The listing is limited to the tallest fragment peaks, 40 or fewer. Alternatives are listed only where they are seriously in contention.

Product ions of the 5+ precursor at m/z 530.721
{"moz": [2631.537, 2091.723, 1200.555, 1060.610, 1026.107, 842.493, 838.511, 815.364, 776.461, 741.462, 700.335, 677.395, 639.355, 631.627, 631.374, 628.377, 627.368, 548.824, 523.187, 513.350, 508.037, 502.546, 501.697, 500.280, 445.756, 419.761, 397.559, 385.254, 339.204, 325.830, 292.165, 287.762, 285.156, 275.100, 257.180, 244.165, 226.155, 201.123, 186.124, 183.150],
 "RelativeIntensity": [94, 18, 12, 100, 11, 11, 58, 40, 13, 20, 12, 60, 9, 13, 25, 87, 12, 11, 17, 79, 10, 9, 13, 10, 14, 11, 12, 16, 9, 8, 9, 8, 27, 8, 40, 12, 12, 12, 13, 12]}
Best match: KENLRKFYKGKKYKPLDLRPK
Confidence: very likely, 90%
Also possible: none close
Modified residues: none | Intensity explained: 47% | Bond coverage: 6 of 20 | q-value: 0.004 | Protein: Large ribosomal subunit protein uL29 (RPL35, P42766) | Location: 66-86 | Species: Homo sapiens | Neutral mass: 2648.569 Da | Stretches of unproven order: K1-Y13, L18-R19, P20-K21
Identified fragments: int. KG at 186.124, y2-H2O at 226.155, y2 at 244.165, y4 2+ at 257.180, int. YK at 292.165, y7 2+ at 419.761, y4 at 513.350, y5 at 628.377, y6 at 741.462, y7 at 838.511, b13 2+ at 842.493, b17-NH3 2+ at 1060.610

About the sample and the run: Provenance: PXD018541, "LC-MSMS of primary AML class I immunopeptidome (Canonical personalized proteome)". Derived from Homo sapiens. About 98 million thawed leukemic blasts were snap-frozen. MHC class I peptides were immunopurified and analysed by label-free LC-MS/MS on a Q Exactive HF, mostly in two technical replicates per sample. Sample conditions: material: leukemic blasts; clinical group: acute myeloid leukemia; extract: MHC class I peptides. Keep in mind that nobody digested this sample with a protease before measuring it. The mass spectrometer used for acquisition was Q Exactive HF.